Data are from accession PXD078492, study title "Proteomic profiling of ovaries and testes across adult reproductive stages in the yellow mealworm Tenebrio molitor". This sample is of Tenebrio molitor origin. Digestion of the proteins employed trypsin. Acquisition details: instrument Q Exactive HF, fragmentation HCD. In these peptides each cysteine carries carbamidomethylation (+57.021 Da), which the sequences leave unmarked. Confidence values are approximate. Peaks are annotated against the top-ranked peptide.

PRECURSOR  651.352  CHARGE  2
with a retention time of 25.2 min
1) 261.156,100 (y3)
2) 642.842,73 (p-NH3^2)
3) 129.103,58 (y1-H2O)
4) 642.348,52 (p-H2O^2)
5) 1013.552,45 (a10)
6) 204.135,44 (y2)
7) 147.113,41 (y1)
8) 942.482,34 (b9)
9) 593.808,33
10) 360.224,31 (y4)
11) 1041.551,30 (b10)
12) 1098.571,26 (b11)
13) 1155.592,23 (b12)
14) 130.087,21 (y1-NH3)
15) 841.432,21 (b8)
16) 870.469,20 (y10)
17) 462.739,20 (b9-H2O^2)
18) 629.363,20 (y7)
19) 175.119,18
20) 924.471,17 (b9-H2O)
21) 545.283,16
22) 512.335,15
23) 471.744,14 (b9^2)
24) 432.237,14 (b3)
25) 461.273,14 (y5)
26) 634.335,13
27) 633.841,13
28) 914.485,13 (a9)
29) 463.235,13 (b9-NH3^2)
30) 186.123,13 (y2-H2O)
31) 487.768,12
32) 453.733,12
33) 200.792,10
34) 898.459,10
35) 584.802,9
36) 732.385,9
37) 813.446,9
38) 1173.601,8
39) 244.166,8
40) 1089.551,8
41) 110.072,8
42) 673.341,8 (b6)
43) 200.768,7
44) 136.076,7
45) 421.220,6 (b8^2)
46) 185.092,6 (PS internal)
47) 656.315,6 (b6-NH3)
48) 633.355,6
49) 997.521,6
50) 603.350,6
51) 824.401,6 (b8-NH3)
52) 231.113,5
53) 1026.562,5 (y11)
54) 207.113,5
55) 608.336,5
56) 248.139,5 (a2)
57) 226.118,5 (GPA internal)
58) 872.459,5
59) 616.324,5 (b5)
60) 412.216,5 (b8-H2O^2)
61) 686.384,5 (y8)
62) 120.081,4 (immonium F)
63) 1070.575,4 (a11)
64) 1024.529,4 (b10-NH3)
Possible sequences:
#1 QFRPSGPATVGGK - 99%
Mods: none
Molecular formula: C57H92N18O17
Calculated mass: 1300.6888 Da
Explained intensity: 76%
Bond coverage: 9 of 12
Order not shown by the fragments: Q1-F2, P4-S5, P7-A8